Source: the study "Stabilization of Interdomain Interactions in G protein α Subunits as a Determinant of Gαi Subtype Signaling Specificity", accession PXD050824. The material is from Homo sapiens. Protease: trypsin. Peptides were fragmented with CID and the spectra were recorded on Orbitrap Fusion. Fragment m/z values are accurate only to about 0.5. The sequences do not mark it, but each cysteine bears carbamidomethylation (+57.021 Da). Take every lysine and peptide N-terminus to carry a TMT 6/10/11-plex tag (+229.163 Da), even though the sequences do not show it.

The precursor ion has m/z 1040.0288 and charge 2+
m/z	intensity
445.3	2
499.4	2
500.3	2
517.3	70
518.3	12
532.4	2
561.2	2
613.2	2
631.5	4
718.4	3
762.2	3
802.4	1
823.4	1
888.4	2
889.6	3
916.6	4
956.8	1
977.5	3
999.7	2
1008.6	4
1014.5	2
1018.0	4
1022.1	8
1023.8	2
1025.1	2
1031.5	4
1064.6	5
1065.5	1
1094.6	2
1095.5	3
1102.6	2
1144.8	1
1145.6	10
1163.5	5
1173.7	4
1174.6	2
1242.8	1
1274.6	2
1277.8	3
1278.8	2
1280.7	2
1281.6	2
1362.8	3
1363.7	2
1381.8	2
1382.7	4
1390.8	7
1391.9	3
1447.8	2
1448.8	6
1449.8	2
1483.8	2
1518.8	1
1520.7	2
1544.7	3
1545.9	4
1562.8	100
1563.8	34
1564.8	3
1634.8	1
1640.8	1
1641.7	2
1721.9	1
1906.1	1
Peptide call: QSSVSSTASVNLGDPGSTR (99%)
Mods: only the fixed ones; Chemical formula: C81[13C]4H144N25[15N]O34; Monoisotopic mass: 2078.0443 Da; Precursor mass error: -0.6 ppm; Matched intensity: 80%; Bond coverage: 13 of 18; Observed mass: 2078.043 Da
What each peak is: y5 517.3, y9 916.6, y11 1102.6, y12 1173.7, y13 1274.6, y15 1448.8, b2 445.3, b3 532.4, b4 631.5, b5 718.4, b8 977.5, b9 1064.6, b10 1163.5, b11 1277.8, b12 1390.8, b13 1447.8, b14 1562.8, y5-NH3 500.3, b7-NH3 889.6, b10-H2O 1145.6, b14-H2O 1544.7, b14-NH3 1545.9, a12 1362.8, y5 isotope 518.3, b9 isotope 1065.5, y12 isotope 1174.6, b11 isotope 1278.8, b12 isotope 1391.9, y15 isotope 1449.8, b14 isotope 1563.8